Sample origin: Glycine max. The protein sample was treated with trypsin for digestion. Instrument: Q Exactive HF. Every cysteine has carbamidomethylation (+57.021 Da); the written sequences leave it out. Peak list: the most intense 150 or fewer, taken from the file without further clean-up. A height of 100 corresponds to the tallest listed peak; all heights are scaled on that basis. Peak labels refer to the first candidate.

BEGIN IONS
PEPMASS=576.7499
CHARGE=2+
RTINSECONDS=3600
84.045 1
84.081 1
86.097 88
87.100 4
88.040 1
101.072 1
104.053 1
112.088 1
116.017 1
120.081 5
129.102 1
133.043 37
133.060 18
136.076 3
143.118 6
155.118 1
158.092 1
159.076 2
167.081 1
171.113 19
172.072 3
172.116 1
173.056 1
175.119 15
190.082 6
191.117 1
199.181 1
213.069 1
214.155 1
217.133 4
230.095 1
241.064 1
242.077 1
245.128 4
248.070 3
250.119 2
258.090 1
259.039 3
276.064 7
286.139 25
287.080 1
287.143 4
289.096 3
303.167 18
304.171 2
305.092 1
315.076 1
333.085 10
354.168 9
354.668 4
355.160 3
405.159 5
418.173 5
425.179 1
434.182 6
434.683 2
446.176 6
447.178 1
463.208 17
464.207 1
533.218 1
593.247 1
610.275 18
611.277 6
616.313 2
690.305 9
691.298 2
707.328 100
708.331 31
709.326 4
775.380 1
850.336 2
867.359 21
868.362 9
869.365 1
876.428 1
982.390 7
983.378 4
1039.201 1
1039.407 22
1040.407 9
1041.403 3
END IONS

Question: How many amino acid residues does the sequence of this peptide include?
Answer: 9 amino acid residues.

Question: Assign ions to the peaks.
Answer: y1 (175.119) | y3 (463.208) | y4 (610.275) | y5 (707.328) | y5^2+ (354.168) | y6 (867.359) | y6^2+ (434.182) | y7 (982.390) | y8 (1039.407) | b2 (171.113) | b3 (286.139) | y1-NH3 (158.092) | y4-NH3 (593.247) | y5-NH3 (690.305) | a2 (143.118) | GD internal (173.056) | PF-CO internal (217.133) | CP-CO internal (230.095) | PF internal (245.128) | DC-CO internal (248.070) | CP internal (258.090) | DC internal (276.064) | CQ internal (289.096) | GDC internal (333.085) | CPF internal (405.159) | PFCQ internal (533.218) | imm(Q-NH3) (84.045) | imm(L/I) (86.097) | imm(D) (88.040) | imm(Q) (101.072) | imm(R-NH3) (112.088) | imm(F) (120.081) | imm(C(cam)) (133.043) | imm(L/I) M+1 (87.100) | b2 M+1 (172.116) | b3 M+1 (287.143) | y5^2+ M+1 (354.668) | y6^2+ M+1 (434.683) | y4 M+1 (611.277) | y5 M+1 (708.331) | y6 M+1 (868.362) | y6 M+2 (869.365) | y8 M+1 (1040.407) | y8 M+2 (1041.403)

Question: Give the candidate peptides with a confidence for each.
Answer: LGDCPFCQR
Estimated confidence: near certain, 99%
Could also be: none in contention

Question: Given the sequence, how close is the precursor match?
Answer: With a calculated m/z of 576.7499, the error comes to 0.0 ppm.